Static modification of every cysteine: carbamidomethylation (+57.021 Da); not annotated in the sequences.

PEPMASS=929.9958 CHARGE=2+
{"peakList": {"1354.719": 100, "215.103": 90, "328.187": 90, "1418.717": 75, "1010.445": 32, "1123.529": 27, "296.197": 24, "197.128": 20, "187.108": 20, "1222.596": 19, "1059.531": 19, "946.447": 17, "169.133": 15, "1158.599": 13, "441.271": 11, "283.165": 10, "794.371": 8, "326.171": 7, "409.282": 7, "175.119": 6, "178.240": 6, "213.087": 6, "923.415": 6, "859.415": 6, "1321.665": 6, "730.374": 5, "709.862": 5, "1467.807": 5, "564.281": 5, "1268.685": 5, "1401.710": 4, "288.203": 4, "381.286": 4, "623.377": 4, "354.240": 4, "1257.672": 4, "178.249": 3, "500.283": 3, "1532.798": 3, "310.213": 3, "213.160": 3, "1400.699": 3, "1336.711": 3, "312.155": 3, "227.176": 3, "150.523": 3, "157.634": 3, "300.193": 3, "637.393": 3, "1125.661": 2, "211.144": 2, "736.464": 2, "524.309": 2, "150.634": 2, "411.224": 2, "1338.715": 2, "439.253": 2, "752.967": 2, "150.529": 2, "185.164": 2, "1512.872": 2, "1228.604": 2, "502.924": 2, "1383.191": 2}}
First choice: DVLLPVVISETEM[Oxidation]EIR
P(correct): 99%
Next best: none in contention
Modified residues: oxidation on M13; Molecular formula: C81H139N19O28S; Mass error: +0.7 ppm; Cleavages seen: 12 of 15
Explained peaks: 169.133 is PV-CO internal, 175.119 is y1, 185.164 is VL-CO internal, 187.108 is a2, 197.128 is PV internal, 211.144 is LP internal, 213.160 is VL internal, 215.103 is b2, 227.176 is LL internal, 288.203 is y2, 296.197 is PVV internal, 300.193 is a3, 310.213 is LPV internal, 328.187 is b3, 409.282 is LPVV internal, 441.271 is b4, 500.283 is y4-CH4SO, 564.281 is y4, 637.393 is b6, 709.862 is y12(2+), 730.374 is y6-CH4SO, 736.464 is b7, 794.371 is y6, 859.415 is y7-CH4SO, 923.415 is y7, 946.447 is y8-CH4SO, 1010.445 is y8, 1059.531 is y9-CH4SO, 1123.529 is y9, 1158.599 is y10-CH4SO, 1222.596 is y10, 1257.672 is y11-CH4SO, 1321.665 is y11, 1354.719 is y12-CH4SO, 1400.699 is y12-H2O, 1401.710 is y12-H2O iso1, 1418.717 is y12, 1467.807 is y13-CH4SO

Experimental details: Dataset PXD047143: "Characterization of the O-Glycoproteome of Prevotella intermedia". The sample comes from Prevotella intermedia ATCC 25611 = DSM 20706. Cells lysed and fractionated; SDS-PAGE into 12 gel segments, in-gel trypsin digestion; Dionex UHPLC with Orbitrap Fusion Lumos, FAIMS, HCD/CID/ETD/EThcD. Recorded for this sample: strain: ATCC 25611. Proteolysis was carried out with trypsin. Mass spectrometer Orbitrap Fusion Lumos, fragmentation HCD.